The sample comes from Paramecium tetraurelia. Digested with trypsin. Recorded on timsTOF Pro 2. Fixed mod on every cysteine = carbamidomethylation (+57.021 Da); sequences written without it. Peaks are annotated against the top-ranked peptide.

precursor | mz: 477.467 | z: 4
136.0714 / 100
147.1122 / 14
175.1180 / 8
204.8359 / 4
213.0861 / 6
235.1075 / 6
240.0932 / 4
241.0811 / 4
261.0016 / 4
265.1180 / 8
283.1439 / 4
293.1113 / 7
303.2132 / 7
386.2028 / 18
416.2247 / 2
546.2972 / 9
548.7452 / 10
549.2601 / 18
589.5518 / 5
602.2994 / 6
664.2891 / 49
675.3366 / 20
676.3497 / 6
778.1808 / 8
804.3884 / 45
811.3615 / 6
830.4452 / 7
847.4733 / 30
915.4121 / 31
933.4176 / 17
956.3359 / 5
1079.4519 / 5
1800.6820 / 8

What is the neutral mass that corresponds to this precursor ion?
1905.839 Da; that is (m/z − 1.00728) times 4.

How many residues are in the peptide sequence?
15 amino acid residues.

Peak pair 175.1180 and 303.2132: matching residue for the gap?
Difference 128.0952, in line with lysine (K) (residue mass 128.0950).

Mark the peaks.
y1 +R 175.1180 | y2 +K 303.2132 | y4 +NE 546.2972 | y5 +E 675.3366 | y6 +E 804.3884 | y7 +E 933.4176 | y8++ +Y 548.7452 | b4 386.2028 | b5 +Y 549.2601 | b6 +D 664.2891 | b7 +F 811.3615 | y7-H2O 915.4121 | y8-NH3 1079.4519 | int. AY 235.1075 | int. YE-CO 265.1180 | int. YE 293.1113

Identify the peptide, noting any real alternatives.
* KADAYDFYEEENEKR (confident)

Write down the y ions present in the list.
y1, y2, y4, y5, y6, y7 and y8.

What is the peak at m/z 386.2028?
m/z 386.2028 is identified as b4, representing the first 4 residues (KADA), charge 1+.